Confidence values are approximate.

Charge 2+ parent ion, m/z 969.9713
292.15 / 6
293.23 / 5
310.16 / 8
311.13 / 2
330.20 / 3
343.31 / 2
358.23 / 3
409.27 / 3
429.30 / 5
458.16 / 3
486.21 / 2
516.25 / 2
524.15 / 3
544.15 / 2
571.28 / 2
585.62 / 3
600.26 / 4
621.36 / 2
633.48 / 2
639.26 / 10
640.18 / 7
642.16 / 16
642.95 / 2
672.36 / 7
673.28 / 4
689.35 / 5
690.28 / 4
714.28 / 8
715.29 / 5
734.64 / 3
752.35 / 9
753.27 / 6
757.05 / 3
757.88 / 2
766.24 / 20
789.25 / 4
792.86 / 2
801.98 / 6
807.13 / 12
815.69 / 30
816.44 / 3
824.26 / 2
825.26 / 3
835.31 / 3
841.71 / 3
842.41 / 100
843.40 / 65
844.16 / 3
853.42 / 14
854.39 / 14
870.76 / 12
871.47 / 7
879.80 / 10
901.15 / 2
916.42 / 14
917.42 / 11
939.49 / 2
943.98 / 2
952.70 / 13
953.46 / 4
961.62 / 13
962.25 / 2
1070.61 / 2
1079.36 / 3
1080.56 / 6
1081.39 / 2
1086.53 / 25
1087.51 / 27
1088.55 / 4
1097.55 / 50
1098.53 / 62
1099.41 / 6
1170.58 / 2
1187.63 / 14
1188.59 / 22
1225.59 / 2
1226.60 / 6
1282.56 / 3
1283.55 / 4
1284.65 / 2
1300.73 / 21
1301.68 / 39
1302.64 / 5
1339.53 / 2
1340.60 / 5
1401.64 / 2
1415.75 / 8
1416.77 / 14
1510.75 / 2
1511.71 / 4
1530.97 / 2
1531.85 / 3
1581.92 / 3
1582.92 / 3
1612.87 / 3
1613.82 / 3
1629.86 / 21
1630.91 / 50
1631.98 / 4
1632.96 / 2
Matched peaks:
mz,ion
310.16,y2 +QY
409.27,y3 +V
524.15,y4 +D
639.26,y5 +D
752.35,y6 +L
853.42,y7 +T
1097.55,y9 +PF
1225.59,y10 +Q
1510.75,y13 +GNN
358.23,b1 +[+229.1629]-Q
429.30,b2 +A
600.26,b4 +GN
714.28,b5 +N
842.41,b6 +Q
939.49,b7 +P
1086.53,b8 +F
1187.63,b9 +T
1300.73,b10 +L
1415.75,b11 +D
1629.86,b13 +DV
292.15,y2-H2O
621.36,y5-H2O
835.31,y7-H2O
1080.56,y9-NH3
1170.58,b9-NH3
1612.87,b13-NH3
330.20,a1
843.40,b6 isotope
1081.39,y9-NH3 isotope
1613.82,b13-NH3 isotope
Proposed peptide: [+229.1629]-QAGNNQPFTLDDVQY
Match probability: 0.99
Formula: C82[13C]4H128N21[15N]O29
Error: -2.1 ppm
Intensity explained: 42%
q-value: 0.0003
Source protein: Hydroxymethylglutaryl-CoA synthase, mitochondrial (Hmgcs2, P22791)
Residues: 283-297
Specificity: one end was not made by the enzyme
Order not fixed by the main ion series: G3-N4, Q14-Y15

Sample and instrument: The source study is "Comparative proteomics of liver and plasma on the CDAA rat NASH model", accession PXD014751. The sample under study is from Rattus norvegicus. The sample: strain: Han Wistar (RjHan:WI); time: 12 weeks on diet; diet: CDAA and CSAA animals mixed in one TMT plex. The peptides result from digestion with trypsin. Run on Orbitrap Fusion Lumos, fragmented with CID. MS2 resolution: low (0.5 m/z tolerance).